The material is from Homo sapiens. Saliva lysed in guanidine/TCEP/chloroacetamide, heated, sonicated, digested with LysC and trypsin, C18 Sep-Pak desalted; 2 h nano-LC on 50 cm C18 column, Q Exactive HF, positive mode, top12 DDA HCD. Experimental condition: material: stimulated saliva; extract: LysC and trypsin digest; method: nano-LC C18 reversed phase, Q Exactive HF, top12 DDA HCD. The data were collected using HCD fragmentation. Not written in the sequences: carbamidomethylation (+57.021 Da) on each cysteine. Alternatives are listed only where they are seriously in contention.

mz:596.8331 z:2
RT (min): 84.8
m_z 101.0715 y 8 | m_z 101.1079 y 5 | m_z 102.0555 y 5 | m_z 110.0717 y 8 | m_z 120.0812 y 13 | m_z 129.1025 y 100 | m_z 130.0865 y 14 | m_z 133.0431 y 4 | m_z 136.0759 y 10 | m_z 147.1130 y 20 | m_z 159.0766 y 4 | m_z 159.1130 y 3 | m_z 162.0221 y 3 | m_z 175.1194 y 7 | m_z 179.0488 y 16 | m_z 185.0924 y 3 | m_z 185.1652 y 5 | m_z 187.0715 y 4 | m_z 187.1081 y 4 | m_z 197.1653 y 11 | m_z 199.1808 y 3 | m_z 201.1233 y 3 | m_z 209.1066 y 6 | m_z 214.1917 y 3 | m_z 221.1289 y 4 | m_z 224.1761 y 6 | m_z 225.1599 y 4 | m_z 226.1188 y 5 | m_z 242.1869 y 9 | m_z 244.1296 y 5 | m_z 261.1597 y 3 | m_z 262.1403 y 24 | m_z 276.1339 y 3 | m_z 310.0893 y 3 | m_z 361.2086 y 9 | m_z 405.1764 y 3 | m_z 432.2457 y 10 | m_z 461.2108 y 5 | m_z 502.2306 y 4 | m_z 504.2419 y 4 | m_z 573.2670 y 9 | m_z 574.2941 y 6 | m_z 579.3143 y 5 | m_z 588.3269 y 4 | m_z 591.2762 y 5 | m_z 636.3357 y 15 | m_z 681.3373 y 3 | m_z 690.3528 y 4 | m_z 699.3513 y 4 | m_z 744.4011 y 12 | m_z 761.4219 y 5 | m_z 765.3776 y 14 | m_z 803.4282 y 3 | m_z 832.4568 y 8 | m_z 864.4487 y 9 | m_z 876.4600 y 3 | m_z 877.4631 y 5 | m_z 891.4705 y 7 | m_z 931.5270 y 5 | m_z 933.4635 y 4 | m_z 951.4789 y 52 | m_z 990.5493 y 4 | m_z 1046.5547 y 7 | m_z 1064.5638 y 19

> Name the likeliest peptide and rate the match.
KLSVEGFAVDK - 99%

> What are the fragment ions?
y1-H2O = 129.1025, y9 = 951.4789, y2 = 262.1403, y1 = 147.1130, y10 = 1064.5638, y6 = 636.3357, y7 = 765.3776, y1-NH3 = 130.0865, imm(F) = 120.0812, b7-NH3 = 744.4011, y4 = 432.2457, y3 = 361.2086, b2 = 242.1869, y8 = 864.4487, b8 = 832.4568, b10 = 1046.5547, b2-H2O = 224.1761, b9 = 931.5270, a1 = 101.1079, y2-H2O = 244.1296, b7 = 761.4219, y5 = 579.3143, imm(E) = 102.0555, b2-NH3 = 225.1599, y9-H2O = 933.4635, internal EG-CO = 159.0766, internal SV = 187.1081, internal EG = 187.0715, internal EGFA = 405.1764, internal GFA = 276.1339, a2 = 214.1917, internal LS = 201.1233, internal SV-CO = 159.1130

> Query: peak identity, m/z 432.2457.
The ion at m/z 432.2457 is y4, corresponding to the last 4 residues (AVDK), charge 1+.

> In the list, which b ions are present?
b2, b7, b8, b9 and b10.

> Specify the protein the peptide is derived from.
Puromycin-sensitive aminopeptidase (NPEPPS, P55786), residues 853 to 863.